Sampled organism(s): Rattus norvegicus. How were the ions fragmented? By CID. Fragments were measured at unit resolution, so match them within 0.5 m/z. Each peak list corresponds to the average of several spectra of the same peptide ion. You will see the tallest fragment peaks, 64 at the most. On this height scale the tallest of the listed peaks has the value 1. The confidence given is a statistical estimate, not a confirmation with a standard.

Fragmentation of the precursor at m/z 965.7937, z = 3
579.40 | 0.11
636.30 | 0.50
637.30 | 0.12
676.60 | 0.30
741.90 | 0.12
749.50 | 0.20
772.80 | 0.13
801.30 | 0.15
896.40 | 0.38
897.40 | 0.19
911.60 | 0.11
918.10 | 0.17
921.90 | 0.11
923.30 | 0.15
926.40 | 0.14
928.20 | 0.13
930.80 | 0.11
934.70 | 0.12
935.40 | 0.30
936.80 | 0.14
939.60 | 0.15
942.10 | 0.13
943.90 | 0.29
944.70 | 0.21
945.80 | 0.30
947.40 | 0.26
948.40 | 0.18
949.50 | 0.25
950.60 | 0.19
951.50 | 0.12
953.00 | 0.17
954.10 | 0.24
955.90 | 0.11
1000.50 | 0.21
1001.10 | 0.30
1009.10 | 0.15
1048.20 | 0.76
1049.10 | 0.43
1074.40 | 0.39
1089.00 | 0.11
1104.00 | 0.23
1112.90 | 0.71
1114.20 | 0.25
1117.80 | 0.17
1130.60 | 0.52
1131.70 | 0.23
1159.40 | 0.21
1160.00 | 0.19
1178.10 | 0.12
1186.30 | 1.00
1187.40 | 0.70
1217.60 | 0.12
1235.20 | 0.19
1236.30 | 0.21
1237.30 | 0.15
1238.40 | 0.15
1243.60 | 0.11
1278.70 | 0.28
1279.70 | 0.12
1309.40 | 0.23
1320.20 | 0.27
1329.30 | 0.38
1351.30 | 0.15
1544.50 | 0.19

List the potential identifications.
YDFVFEYPRPVMPNMIFIGGTNC[+57.0215]K (0.99)

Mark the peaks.
y5	579.40
y6	636.30
y7	749.50
y8	896.40
y12 2+	676.60
y13 2+	741.90
y16 2+	918.10
y18 2+	1048.20
y19 2+	1112.90
y20 2+	1186.30
y22 2+	1309.40
y23 3+	911.60
b6	801.30
b9	1217.60
b12 2+	772.80
b15 2+	943.90
b16 2+	1000.50
b17 2+	1074.40
b18 2+	1130.60
b19 2+	1159.40
b21 2+	1238.40
y6 M+1	637.30
y8 M+1	897.40

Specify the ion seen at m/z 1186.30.
The peak at m/z 1186.30 comes from y20 2+, that is, the last 20 residues (FEYPRPVMPNMIFIGGTNCK), charge 2+.

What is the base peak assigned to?
The signal at m/z 1186.30 corresponds to y20 2+, namely the last 20 residues (FEYPRPVMPNMIFIGGTNCK), charge 2+.